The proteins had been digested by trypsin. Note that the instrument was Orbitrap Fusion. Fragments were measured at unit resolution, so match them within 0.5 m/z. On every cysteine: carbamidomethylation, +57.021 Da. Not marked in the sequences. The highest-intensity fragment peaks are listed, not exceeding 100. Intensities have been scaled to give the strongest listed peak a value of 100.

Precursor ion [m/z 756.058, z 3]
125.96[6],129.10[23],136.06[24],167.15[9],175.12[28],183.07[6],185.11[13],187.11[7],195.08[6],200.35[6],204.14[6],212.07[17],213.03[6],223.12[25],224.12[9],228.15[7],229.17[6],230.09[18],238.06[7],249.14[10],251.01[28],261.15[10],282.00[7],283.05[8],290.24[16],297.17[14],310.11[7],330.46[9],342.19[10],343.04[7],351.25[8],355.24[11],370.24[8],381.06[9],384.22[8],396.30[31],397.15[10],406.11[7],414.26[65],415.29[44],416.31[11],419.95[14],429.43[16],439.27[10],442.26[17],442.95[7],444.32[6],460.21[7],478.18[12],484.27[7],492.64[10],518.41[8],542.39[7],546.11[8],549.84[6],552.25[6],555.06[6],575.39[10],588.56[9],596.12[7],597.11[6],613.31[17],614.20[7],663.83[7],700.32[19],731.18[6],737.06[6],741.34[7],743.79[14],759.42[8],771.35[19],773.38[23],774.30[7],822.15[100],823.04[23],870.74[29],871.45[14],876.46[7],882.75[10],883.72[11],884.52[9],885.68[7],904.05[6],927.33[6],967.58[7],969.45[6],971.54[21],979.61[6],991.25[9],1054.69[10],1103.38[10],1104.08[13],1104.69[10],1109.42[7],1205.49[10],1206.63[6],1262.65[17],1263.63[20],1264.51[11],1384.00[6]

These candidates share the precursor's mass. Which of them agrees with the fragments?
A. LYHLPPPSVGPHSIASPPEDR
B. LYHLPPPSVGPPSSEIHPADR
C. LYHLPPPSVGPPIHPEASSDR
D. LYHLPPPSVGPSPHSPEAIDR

Best fit: A
Matches (b and y ions) = 17 for A, 11 for B, 12 for C and 12 for D.

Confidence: 99%
Matched peaks:
* 175.12 = y1+
* 290.24 = y2+
* 613.31 = y5+
* 700.32 = y6+
* 771.35 = y7+
* 971.54 = y9+
* 555.06 = y10++
* 370.24 = y10+++
* 1205.49 = y11+
* 1262.65 = y12+
* 773.38 = y15++
* 822.15 = y16++
* 870.74 = y17++
* 414.26 = b3+
* 396.30 = b3-H2O+
* 249.14 = a2+
* 136.06 = imm. Y
* 397.15 = b3-H2O+ isotope
* 614.20 = y5+ isotope
* 1206.63 = y11+ isotope